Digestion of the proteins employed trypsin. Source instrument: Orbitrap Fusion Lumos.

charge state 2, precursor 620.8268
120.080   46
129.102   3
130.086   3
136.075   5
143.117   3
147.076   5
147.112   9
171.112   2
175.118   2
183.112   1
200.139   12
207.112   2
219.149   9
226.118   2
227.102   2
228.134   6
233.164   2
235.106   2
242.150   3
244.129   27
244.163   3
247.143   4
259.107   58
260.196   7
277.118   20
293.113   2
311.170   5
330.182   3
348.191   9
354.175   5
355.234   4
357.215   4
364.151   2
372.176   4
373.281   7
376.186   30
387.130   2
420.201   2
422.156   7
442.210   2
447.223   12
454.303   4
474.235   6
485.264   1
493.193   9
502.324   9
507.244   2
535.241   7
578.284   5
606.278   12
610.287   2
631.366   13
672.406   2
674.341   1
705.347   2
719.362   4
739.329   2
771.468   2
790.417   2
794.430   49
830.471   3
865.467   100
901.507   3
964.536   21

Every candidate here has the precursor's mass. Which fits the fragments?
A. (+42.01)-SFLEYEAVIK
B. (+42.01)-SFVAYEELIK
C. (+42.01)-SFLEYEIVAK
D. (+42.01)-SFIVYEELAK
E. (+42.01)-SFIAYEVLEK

Candidate B: (+42.01)-SFVAYEELIK.

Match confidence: 0.99
Labelled peaks: Imm-F = 120.080 | y1-H2O = 129.102 | y1-NH3 = 130.086 | Imm-Y = 136.075 | int. VA-CO = 143.117 | y1 = 147.112 | int. VA = 171.112 | int. AY-CO = 207.112 | int. FV-CO = 219.149 | int. AY = 235.106 | int. FV = 247.143 | b2-H2O = 259.107 | y2 = 260.196 | b2 = 277.118 | int. YE = 293.113 | a3 = 348.191 | int. AYE = 364.151 | int. EEL = 372.176 | y3 = 373.281 | b3 = 376.186 | int. YEE = 422.156 | b4 = 447.223 | int. EELI = 485.264 | int. AYEE = 493.193 | y4 = 502.324 | int. YEEL = 535.241 | b5 = 610.287 | y5 = 631.366 | b6 = 739.329 | y6 = 794.430 | y7 = 865.467 | y8 = 964.536